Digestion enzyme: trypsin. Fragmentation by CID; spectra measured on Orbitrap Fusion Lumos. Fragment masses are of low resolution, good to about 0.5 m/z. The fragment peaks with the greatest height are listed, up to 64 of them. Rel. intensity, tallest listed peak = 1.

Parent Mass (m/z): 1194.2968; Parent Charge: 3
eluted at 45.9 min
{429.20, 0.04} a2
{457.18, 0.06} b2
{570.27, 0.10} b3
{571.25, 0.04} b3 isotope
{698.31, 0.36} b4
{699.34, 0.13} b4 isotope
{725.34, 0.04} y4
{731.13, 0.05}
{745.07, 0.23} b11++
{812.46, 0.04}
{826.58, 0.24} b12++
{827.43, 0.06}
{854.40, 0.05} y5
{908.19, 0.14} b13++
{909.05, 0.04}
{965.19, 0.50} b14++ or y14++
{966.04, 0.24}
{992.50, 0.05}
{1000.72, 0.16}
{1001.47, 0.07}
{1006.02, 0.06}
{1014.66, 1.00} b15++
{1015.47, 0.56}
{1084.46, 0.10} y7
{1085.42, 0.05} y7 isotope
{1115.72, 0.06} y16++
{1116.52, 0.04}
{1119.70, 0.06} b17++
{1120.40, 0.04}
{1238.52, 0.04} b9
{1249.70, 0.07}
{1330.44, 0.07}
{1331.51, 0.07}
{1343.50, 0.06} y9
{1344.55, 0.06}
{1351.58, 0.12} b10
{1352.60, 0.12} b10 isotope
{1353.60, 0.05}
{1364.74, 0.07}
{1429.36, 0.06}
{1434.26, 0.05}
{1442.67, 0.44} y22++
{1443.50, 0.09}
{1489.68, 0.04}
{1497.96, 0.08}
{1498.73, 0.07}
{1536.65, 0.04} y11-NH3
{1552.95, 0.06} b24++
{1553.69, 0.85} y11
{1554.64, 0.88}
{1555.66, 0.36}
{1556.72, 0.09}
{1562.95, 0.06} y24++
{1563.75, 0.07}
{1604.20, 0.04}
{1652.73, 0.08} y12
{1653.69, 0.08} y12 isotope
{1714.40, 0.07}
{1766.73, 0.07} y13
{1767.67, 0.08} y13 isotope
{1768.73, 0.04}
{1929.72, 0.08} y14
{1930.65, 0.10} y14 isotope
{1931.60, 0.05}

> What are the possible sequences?
1. [TMT6plex]-NIIQPPSC[Carbamidomethyl]VLHYYNVPLC[Carbamidomethyl]VTEETFTK[TMT6plex] (99%)

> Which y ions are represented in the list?
y4, y5, y7, y9, y11, y12, y13, y14, y16, y22 and y24.

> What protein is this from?
Heterogeneous nuclear ribonucleoprotein L-like (HNRNPLL, Q8WVV9), residues 447 to 472.

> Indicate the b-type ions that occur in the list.
b2, b3, b4, b9, b10, b11, b12, b13, b15, b17 and b24.